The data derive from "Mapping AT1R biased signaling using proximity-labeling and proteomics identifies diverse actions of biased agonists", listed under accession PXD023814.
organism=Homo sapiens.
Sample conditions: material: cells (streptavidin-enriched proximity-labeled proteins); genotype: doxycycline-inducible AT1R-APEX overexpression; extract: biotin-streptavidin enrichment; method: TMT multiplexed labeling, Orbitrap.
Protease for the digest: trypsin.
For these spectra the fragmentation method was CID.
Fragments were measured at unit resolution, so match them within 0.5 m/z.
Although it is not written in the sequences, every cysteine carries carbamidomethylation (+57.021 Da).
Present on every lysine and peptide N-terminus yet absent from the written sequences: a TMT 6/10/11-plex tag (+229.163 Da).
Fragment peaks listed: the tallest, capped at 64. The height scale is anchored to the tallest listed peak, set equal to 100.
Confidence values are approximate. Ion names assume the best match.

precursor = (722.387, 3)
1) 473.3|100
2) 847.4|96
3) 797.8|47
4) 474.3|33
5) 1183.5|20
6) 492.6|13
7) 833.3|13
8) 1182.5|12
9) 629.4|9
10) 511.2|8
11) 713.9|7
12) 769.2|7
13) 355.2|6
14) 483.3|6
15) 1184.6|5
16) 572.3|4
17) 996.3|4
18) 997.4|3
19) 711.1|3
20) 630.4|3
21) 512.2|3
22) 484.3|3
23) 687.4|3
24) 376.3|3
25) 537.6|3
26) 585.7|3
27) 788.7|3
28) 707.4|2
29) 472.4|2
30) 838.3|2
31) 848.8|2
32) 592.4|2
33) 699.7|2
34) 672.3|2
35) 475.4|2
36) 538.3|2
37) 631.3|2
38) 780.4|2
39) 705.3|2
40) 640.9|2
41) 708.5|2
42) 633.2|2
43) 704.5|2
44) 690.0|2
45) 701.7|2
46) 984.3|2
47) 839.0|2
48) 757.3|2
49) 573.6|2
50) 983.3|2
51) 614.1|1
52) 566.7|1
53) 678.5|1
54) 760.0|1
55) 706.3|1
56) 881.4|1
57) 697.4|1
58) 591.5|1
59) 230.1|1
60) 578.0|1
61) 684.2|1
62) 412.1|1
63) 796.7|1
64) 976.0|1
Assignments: 376.3 [y(1)], 473.3 [y(2)], 572.3 [y(3)], 629.4 [y(4)], 492.6 [y(7)^2], 996.3 [b(6)], 1182.5 [b(7)], 797.8 [b(11)^2], 847.4 [b(12)^2], 483.3 [y(7)-H2O^2], 474.3 [y(2) iso1], 630.4 [y(4) iso1]
Candidate sequences:
  QFQFTDWPEQGVPK | 99%
Modified residues: only the fixed ones
Elemental formula: C96[13C]8H151N21[15N]2O27
Stretches of unproven order: Q1-D6, P8-Q10